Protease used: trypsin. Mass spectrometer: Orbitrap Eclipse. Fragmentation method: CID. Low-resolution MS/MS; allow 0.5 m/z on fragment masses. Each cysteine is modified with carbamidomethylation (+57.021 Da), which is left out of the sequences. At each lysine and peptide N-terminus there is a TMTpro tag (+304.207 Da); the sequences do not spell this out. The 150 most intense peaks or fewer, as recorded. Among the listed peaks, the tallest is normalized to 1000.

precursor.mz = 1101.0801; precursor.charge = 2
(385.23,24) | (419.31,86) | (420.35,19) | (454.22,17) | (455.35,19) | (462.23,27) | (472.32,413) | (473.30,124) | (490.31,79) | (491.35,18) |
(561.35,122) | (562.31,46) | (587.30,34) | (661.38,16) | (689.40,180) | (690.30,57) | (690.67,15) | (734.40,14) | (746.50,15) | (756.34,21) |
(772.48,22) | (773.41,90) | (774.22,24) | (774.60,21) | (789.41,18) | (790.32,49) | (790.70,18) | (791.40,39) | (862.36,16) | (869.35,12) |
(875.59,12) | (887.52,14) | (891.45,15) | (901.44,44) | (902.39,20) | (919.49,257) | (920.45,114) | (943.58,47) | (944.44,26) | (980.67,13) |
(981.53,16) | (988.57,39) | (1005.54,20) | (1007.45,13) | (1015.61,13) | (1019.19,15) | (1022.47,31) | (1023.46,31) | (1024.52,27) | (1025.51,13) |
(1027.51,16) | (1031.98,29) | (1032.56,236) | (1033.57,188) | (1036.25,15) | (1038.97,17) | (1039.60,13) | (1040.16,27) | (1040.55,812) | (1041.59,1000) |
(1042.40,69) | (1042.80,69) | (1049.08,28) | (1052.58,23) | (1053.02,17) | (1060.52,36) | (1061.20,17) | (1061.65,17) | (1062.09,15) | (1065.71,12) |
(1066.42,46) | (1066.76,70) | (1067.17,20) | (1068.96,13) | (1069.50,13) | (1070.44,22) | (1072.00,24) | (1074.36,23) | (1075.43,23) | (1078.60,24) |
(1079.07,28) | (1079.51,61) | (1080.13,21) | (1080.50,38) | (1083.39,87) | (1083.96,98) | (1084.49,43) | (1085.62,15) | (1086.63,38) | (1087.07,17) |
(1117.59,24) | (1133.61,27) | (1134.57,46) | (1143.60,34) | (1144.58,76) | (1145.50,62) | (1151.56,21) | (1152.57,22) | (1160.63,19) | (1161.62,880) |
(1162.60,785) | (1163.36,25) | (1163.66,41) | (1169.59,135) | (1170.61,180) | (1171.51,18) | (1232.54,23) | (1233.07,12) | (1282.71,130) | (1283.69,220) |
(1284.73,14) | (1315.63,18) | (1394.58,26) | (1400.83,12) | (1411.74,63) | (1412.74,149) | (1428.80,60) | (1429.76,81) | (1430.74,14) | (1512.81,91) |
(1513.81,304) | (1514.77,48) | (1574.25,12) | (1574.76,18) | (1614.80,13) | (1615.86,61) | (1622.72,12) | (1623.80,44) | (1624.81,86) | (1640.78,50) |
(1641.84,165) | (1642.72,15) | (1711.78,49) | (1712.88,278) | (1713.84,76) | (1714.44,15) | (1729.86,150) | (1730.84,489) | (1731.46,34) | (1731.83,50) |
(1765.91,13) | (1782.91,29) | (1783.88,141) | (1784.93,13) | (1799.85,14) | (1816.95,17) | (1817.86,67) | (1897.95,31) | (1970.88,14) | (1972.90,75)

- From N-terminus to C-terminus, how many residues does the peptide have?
  Residues: 17.

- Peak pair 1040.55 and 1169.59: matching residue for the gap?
  The distance between the peaks is 129.04, which fits the residue mass of glutamate (E), 129.04.

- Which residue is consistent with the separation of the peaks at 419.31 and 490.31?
  Gap of 71.00 observed, consistent with residue mass 71.04 for alanine (A).

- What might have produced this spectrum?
  NAAQTELEPGLWDSPLR
Assignment confidence: 99%

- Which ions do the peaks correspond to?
  385.23 y3; 419.31 b1; 420.35 b1 M+1; 462.23 a2; 472.32 y4; 490.31 b2; 491.35 b2 M+1; 561.35 b3; 562.31 b3 M+1; 587.30 y5; 689.40 b4; 690.30 b4 M+1; 756.34 y6-NH3; 772.48 b5-H2O; 773.41 y6 or b5-NH3; 790.32 b5; 901.44 b6-H2O; 919.49 b6; 920.45 b6 M+1; 943.58 y8; 944.44 y8 M+1; 1022.47 y9-H2O; 1032.56 b7; 1033.57 b7 M+1; 1040.55 y9; 1133.61 a8; 1143.60 b8-H2O; 1144.58 b8-NH3; 1145.50 b8-NH3 M+1; 1151.56 y10-H2O; 1152.57 y10-NH3; 1161.62 b8; 1162.60 b8 M+1; 1169.59 y10; 1282.71 y11; 1428.80 b11; 1512.81 y13; 1623.80 y14-NH3; 1640.78 y14; 1712.88 b13-NH3; 1713.84 b13-NH3 M+1; 1729.86 b13; 1782.91 y16

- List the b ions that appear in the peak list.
  b1, b2, b3, b4, b5, b6, b7, b8, b11 and b13.